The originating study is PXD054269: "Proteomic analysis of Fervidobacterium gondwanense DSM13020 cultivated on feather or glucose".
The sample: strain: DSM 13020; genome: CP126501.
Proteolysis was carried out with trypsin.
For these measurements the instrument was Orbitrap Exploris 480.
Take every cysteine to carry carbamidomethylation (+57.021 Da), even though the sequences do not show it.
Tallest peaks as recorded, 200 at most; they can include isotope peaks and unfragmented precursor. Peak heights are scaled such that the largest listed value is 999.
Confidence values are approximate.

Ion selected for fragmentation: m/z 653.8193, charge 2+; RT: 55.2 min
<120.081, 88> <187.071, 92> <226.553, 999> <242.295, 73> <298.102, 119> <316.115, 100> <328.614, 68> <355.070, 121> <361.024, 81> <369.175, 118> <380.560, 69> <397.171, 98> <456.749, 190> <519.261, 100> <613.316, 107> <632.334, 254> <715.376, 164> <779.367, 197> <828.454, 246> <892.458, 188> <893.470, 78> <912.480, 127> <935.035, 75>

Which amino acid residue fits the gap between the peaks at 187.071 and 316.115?
Delta = 129.044; match: glutamate (E) (residue mass 129.043).

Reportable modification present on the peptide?
Yes, the following: oxidation on M6.

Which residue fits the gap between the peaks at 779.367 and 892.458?
Observed 113.091, residue mass 113.084, matched to leucine or isoleucine (L/I).

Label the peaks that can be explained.
b2 = 187.07, b3-H2O = 298.10, b3 = 316.12, b4-H2O = 397.17, y4 = 519.26, y5 = 632.33, y6-CH4SO = 715.38, y6 = 779.37, y7-CH4SO = 828.45, y7 = 892.46

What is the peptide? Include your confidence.
EGEVLM[Oxidation]LENTR
Conf.: 99%
Also possible: none close

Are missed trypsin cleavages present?
No.

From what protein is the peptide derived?
Phosphoglycerate kinase (pgk, A0A1M7T5Y9), residues 108 to 118.